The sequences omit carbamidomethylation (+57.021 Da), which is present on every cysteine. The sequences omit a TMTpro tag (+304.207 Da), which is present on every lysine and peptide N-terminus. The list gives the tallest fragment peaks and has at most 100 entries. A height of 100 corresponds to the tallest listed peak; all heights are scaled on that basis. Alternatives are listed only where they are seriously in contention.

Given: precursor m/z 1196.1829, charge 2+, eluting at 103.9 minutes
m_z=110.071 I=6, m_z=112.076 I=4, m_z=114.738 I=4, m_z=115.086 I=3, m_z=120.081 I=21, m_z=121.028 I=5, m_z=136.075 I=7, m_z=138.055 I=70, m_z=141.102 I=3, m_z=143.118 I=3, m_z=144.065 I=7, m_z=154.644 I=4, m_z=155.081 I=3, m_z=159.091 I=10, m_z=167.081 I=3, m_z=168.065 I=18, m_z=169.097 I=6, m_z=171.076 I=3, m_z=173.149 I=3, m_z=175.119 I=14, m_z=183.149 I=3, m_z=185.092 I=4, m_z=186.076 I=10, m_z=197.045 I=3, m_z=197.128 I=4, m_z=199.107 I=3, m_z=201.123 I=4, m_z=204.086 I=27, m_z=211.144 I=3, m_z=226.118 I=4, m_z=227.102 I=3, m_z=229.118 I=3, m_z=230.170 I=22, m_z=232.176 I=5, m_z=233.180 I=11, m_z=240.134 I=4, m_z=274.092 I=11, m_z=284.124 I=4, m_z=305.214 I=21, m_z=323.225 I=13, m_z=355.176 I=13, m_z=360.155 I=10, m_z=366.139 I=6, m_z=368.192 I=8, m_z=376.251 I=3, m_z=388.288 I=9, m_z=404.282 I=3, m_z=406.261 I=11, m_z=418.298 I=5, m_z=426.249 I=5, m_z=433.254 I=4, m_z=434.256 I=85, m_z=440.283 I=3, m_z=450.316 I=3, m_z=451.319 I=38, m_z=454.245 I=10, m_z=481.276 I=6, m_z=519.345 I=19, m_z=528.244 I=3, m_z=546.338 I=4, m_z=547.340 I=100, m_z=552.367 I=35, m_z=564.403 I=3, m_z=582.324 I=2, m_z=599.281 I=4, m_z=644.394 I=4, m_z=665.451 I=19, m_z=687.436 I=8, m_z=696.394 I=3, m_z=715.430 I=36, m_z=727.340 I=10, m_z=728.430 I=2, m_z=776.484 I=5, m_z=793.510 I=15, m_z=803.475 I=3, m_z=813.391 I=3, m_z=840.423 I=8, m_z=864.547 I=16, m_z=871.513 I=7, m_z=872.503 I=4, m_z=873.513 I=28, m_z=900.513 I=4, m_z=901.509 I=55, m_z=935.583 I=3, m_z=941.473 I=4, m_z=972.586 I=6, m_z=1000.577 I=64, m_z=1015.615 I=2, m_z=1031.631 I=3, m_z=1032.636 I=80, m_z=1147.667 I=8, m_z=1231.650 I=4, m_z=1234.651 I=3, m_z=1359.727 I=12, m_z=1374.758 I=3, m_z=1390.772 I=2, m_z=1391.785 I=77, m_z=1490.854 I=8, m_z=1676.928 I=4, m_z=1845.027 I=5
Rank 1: EIPAWVPFDPAAQITK
Estimated probability: 0.99
Alternatives: n/a
PTMs: only the fixed ones
Mass error: +0.7 ppm
Protein: Zinc-alpha-2-glycoprotein (AZGP1, P25311)
Residues: 150-165
Observed mass: 2390.351 Da
Order not fixed by the main ion series: P7-F8
Assigned peaks:
y1 451.319
y2 552.367
y3 665.451
y4 793.510
y5 864.547
y6 935.583
y7 1032.636
y8 1147.667
y10 1391.785
y10^2+ 696.394
y11 1490.854
y12 1676.928
y14 1845.027
b1 434.256
b2 547.340
b3 644.394
b4 715.430
b5 901.509
b6 1000.577
b9 1359.727
y4-NH3 776.484
y7-NH3 1015.615
y10-NH3 1374.758
a1 406.261
a2 519.345
a4 687.436
a5 873.513
a6 972.586
PA-CO internal 141.102
PA internal 169.097
IP-CO internal 183.149
VP internal 197.128
IP internal 211.144
PAA internal 240.134
DPA internal 284.124
PAW internal 355.176
PFD internal 360.155
PAAQ internal 368.192
PAWV internal 454.245
PAAQI internal 481.276
PFDPA internal 528.244
PAAQIT internal 582.324
PFDPAA internal 599.281
Imm-F 120.081
Imm-W 159.091
whole tag 305.214

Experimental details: Source organism: Homo sapiens. The peptides come from proteins digested with trypsin. Tandem mass spectra were obtained on Orbitrap Exploris 480 by means of HCD fragmentation.